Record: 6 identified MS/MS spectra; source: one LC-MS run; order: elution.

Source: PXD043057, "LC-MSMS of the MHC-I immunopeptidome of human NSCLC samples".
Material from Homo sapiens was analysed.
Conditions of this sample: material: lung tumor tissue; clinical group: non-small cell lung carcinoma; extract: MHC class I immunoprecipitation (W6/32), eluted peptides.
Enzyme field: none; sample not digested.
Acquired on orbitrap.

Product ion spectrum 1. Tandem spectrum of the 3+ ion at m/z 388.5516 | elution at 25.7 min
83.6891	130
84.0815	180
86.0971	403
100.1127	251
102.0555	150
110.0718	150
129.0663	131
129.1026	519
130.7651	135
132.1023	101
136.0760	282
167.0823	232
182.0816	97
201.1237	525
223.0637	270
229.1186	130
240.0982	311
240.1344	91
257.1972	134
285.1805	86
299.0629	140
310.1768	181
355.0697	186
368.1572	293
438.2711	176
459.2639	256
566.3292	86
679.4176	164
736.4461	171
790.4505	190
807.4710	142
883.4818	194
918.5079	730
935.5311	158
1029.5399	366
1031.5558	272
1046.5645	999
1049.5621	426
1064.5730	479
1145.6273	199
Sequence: VEQQIQKKY
Reliability: 99%
Calculated mass: 1162.6346 Da
Error: -1.4 ppm
Source protein: Nesprin-2 (SYNE2, Q8WXH0)
Protein positions: 2610-2618
Observed mass: 1162.633 Da
Annotated peaks:
84.0815  imm K-NH3
86.0971  imm L/I
102.0555  imm E
136.0760  imm Y
182.0816  y1
201.1237  a2
229.1186  b2
257.1972  int(KK)
310.1768  y2
438.2711  y3
566.3292  y4
679.4176  y5
790.4505  y6-NH3
807.4710  y6
918.5079  y7-NH3
935.5311  y7
1046.5645  y8-H2O
1064.5730  y8

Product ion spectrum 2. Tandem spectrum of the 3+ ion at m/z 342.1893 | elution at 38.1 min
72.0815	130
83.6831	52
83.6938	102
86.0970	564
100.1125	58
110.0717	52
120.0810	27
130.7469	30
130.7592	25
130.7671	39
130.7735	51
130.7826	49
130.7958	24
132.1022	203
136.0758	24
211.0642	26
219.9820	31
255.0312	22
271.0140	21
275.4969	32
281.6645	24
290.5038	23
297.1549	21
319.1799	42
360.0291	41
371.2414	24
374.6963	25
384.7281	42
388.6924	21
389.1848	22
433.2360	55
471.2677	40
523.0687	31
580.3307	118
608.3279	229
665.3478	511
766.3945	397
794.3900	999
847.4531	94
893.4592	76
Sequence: NRISHGEVL
Reliability: 99%
Calculated mass: 1023.5461 Da
Error: -0.1 ppm
Source protein: Serrate RNA effector molecule homolog (SRRT, Q9BXP5)
Protein positions: 652-660
Observed mass: 1023.546 Da
Annotated peaks:
72.0815  imm V
86.0970  imm L/I
110.0717  imm H
132.1022  y1
388.6924  b7-H2O²⁺
389.1848  b7-NH3²⁺
471.2677  b4
580.3307  a5
608.3279  b5
665.3478  b6
766.3945  a7
794.3900  b7
893.4592  b8

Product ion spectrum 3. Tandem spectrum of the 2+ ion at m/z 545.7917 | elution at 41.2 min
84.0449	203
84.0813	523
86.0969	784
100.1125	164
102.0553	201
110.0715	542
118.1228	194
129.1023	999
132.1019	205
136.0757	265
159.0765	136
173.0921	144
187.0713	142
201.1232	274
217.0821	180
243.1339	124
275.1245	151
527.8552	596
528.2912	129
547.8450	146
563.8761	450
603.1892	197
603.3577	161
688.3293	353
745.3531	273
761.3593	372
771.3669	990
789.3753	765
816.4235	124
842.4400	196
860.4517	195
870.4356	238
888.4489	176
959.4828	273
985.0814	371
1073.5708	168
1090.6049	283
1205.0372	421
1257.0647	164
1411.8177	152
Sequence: HHIYHTVAI
Reliability: 99%
Calculated mass: 1089.5720 Da
Error: -2.9 ppm
Source protein: Protein adenylyltransferase FICD (FICD, Q9BVA6)
Protein positions: 225-233
Observed mass: 1089.569 Da
Annotated peaks:
86.0969  imm L/I
110.0715  imm H
132.1019  y1
136.0757  imm Y
275.1245  b2
688.3293  b5
771.3669  b6-H2O
789.3753  b6
860.4517  a7
870.4356  b7-H2O
888.4489  b7
959.4828  b8

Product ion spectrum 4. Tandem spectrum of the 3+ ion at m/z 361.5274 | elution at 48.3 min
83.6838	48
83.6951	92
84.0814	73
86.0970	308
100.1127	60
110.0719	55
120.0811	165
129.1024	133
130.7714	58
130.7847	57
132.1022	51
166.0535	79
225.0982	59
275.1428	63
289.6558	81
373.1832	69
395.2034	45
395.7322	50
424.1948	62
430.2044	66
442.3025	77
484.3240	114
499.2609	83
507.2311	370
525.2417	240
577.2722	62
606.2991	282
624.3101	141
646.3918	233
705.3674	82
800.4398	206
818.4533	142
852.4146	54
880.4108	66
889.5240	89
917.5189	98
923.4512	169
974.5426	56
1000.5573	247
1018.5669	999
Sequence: TRDGFKLVM[Oxidation]
Reliability: 99%
Calculated mass: 1081.5590 Da
Error: +1.2 ppm
Source protein: Heme oxygenase 1 (HMOX1, P09601)
Protein positions: 43-51
Observed mass: 1081.560 Da
Annotated peaks:
84.0814  imm K-NH3
86.0970  imm L/I
120.0811  imm F
166.0535  y1
373.1832  b3
430.2044  b4
442.3025  y4-CH4SO
577.2722  b5
646.3918  y6-CH4SO
705.3674  b6
800.4398  b7-H2O
818.4533  b7
889.5240  a8
917.5189  b8

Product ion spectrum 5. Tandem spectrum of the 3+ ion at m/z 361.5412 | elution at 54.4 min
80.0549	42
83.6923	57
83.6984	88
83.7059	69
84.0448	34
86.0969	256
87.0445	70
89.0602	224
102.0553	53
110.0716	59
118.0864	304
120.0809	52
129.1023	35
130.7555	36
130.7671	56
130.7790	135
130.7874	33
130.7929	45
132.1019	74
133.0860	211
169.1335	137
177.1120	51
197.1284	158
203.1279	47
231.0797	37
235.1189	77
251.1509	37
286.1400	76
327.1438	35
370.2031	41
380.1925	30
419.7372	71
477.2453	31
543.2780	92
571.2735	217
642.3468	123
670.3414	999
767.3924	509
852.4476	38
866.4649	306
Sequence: NRYHVPVVV
Reliability: 99%
Calculated mass: 1081.6033 Da
Error: -1.4 ppm
Source protein: Dolichyl-diphosphooligosaccharide--protein glycosyltransferase subunit 2 (RPN2, P04844)
Protein positions: 265-273
Observed mass: 1081.602 Da
Annotated peaks:
110.0716  imm H
118.0864  y1
169.1335  int(VP-CO)
197.1284  int(VP)
286.1400  b4²⁺
543.2780  a4
571.2735  b4
642.3468  a5
670.3414  b5
767.3924  b6
866.4649  b7

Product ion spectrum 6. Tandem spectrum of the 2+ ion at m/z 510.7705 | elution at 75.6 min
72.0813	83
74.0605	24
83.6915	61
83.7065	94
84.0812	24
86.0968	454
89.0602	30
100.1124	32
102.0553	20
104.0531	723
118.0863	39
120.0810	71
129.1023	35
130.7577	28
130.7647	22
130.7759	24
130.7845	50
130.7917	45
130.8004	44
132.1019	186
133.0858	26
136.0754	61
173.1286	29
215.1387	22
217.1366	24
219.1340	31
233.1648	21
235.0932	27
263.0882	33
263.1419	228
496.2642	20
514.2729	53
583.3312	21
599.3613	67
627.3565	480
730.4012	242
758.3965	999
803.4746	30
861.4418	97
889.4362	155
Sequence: NRAATLMML
Reliability: 99%
Calculated mass: 1019.5256 Da
Error: +0.8 ppm
Source protein: DnaJ homolog subfamily C member 7 (DNAJC7, Q99615)
Protein positions: 67-75
Observed mass: 1019.526 Da
Annotated peaks:
74.0605  imm T
86.0968  imm L/I
104.0531  imm M
132.1019  y1
215.1387  int(TL)
235.0932  int(MM-CO)
263.0882  int(MM)
263.1419  y2
496.2642  b5-H2O
514.2729  b5
599.3613  a6
627.3565  b6
730.4012  a7
758.3965  b7
861.4418  a8
889.4362  b8